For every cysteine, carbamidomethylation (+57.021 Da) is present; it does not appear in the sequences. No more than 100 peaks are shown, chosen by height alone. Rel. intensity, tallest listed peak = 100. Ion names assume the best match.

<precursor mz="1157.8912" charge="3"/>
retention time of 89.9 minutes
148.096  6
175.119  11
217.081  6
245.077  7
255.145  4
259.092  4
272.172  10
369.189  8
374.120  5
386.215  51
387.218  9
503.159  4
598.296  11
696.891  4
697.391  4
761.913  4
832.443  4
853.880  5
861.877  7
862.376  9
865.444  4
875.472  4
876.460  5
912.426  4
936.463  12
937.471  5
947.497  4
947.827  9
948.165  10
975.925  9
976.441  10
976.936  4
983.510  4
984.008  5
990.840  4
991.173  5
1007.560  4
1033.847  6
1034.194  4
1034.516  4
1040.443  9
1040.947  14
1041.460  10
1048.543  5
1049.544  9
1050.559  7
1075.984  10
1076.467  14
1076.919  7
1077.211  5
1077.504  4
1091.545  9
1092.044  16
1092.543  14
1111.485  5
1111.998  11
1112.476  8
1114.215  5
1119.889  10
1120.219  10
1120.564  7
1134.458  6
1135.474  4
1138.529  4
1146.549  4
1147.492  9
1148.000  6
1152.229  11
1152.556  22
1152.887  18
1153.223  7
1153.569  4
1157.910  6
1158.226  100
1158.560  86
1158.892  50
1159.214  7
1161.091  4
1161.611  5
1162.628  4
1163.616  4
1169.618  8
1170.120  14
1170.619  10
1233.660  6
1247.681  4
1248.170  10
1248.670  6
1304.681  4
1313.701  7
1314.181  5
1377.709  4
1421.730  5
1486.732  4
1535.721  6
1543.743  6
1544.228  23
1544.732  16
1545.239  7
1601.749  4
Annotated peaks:
| m/z | ion |
|---|---|
| 175.119 | y1 +R |
| 272.172 | y2 +P |
| 386.215 | y3 +N |
| 598.296 | y5 +PD |
| 696.891 | y13(2+) |
| 875.472 | y16(2+) +VEE |
| 983.510 | y18(2+) +SE |
| 1091.545 | y20(2+) +SE |
| 1169.618 | y21(2+) +K[Dimethyl] |
| 1247.681 | y22(2+) +K[Dimethyl] |
| 245.077 | b2 +DE |
| 374.120 | b3 +E |
| 503.159 | b4 +E |
| 1134.458 | b9 |
| 861.877 | b14(2+) |
| 975.925 | b16(2+) +VE |
| 1040.443 | b17(2+) +E |
| 1075.984 | b18(2+) +A |
| 1111.485 | b19(2+) +A |
| 1543.743 | b27(2+) |
| 255.145 | y2-17 |
| 369.189 | y3-17 |
| 865.444 | y7-17 |
| 936.463 | y8-17 |
| 1049.544 | y9-17 |
| 1233.660 | y11-17 |
| 1304.681 | y12-17 |
| 1161.091 | y21-17(2+) |
| 217.081 | a2 |
| 1152.229 | prec-17(3+) |
| 259.092 | int. EE |
| 387.218 | y3 M+1 |
| 697.391 | y13(2+) M+1 |
| 862.376 | b14(2+) M+1 |
| 937.471 | y8-17 M+1 |
| 984.008 | y18(2+) M+1 |
| 1040.947 | b17(2+) M+1 |
| 1092.044 | y20(2+) M+1 |
| 1092.543 | y20(2+) M+2 |
| 1152.556 | prec-17(3+) M+1 |
| 1152.887 | prec-17(3+) M+2 |
| 1153.223 | prec-17(3+) M+3 |
| 1170.120 | y21(2+) M+1 |
| 1170.619 | y21(2+) M+2 |
Plausible peptides:
* DEEEESQMK[Dimethyl]K[Dimethyl]SESEVEEAAAIIAQRPDNPR: 80%
Observed mass: 3470.652 Da

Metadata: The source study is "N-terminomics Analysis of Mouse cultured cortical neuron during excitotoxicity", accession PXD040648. The origin of the sample is Mus musculus. The study asks which neuronal proteins are proteolytically processed during glutamate-induced excitotoxicity, using N-terminomics (TAILS) on cultured mouse cortical neurons. Untreated neurons and neurons treated with 100 µM glutamate, with or without 20 µM calpeptin, for 30 or 240 min were differentially dimethyl-labelled and combined 1:1, in three biological replicates. These runs appear to be fractions of a calpeptin plus glutamate, 240 min, replicate 3 mix. RIPA lysates, acetone precipitation, reduction/alkylation, light/heavy formaldehyde dimethylation, 1:1 mixing, trypsin digestion, polyglycerol-aldehyde negative selection of N-terminal peptides (TAILS), SDB-RPS desalting, fractionation, LC-MS/MS on LTQ-Orbitrap. Sample conditions: strain: C57BL/6; material: primary cortical neurons (embryonic, 7 days in vitro); medium: neurobasal medium with B27; extract: N-terminal peptide enrichment (TAILS); fraction: fraction 2. Protein digestion was performed with trypsin. Spectra were acquired by HCD fragmentation; the instrument was LTQ Orbitrap.